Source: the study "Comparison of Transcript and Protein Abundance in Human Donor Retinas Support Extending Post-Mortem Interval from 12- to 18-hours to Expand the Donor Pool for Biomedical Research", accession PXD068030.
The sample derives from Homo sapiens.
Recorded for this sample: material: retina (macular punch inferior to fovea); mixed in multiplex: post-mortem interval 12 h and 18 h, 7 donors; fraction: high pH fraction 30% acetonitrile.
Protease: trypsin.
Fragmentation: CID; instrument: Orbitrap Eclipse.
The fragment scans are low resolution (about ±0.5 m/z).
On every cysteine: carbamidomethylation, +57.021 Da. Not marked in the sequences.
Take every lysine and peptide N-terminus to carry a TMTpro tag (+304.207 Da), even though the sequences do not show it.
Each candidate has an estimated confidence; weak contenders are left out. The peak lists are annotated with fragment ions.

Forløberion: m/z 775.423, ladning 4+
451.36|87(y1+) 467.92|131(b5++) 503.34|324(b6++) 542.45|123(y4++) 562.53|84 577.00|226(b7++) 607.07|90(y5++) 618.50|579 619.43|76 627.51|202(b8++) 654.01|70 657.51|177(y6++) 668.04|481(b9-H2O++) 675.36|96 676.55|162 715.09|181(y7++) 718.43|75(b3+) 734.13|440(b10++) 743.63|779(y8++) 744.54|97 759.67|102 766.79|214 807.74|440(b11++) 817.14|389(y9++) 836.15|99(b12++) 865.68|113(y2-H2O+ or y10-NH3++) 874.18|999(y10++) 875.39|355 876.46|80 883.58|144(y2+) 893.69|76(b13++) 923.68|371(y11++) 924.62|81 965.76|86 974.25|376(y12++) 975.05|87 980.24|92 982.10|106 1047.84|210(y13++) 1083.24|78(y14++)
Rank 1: LYHSEAFTVNFGDTEEAKK - very strong
Mods: only the fixed ones
Formula: C122[13C]21H219N27[15N]6O42
Calculated monoisotopic mass: 3097.6542 Da
Explained intensity: 74%
Source protein: Alpha-1-antitrypsin (SERPINA1, P01009)
Position in protein: 161-179
Observed mass: 3097.663 Da